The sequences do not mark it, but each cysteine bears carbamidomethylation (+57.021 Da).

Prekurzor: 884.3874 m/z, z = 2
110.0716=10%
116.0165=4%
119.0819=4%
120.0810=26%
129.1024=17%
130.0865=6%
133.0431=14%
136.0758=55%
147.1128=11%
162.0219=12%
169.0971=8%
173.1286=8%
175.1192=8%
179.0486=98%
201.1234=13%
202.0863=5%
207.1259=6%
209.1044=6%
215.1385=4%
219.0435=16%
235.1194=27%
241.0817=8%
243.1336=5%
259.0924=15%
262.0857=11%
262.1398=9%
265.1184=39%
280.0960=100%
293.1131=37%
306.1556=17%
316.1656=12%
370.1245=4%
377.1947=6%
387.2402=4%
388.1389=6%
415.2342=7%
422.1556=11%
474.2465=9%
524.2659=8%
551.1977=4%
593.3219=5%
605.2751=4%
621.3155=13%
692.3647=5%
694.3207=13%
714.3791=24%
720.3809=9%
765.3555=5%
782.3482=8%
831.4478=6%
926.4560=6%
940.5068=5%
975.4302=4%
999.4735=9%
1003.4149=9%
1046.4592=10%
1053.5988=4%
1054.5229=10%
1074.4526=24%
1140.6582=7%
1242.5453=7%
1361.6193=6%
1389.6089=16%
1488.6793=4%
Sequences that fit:
#1 YEEEFAPHAPAFVTC (prob. 99%)
Monoisotopic mass: 1766.7610 Da
Precursor error: -0.4 ppm
Intensity explained: 75%
Backbone bonds with an ion: 10 of 14
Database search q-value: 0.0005
Order not shown by the fragments: Y1-E2, F5-A6, P7-H8, P10-A11
Fragment annotation: 110.07 is H immonium | 120.08 is F immonium | 133.04 is C(cam) immonium | 136.08 is Y immonium | 169.10 is internal AP | 173.13 is internal VT-CO | 179.05 is y1 | 201.12 is internal VT | 207.13 is internal PH-CO | 209.10 is internal HA | 235.12 is internal PH | 241.08 is internal EE-H2O | 259.09 is internal EE | 262.09 is y2-H2O | 265.12 is a2 | 280.10 is y2 | 293.11 is b2 | 306.16 is internal APH | 316.17 is internal FAP | 377.19 is internal APHA | 415.23 is internal PAFV | 422.16 is b3 | 474.25 is internal PHAPA | 551.20 is b4 | 621.32 is internal PHAPAF | 694.32 is y6 | 765.36 is y7 | 999.47 is y9 | 1003.41 is b8 | 1046.46 is a9 | 1074.45 is b9 | 1242.55 is b11 | 1361.62 is a12 | 1389.61 is b12 | 1488.68 is b13

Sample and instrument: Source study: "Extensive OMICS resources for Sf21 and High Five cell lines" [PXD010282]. Species listed for the study: Spodoptera frugiperda and Trichoplusia ni. The sample: strain: Sf21; material: cells; extract: tryptic peptides, high pH reversed-phase prefractionated; method: MaxQuant Andromeda peak list, HCD FTMS. Protease used: trypsin. These are deconvoluted peaks, so an ion of higher charge, the precursor included, can appear at its 1+ m/z.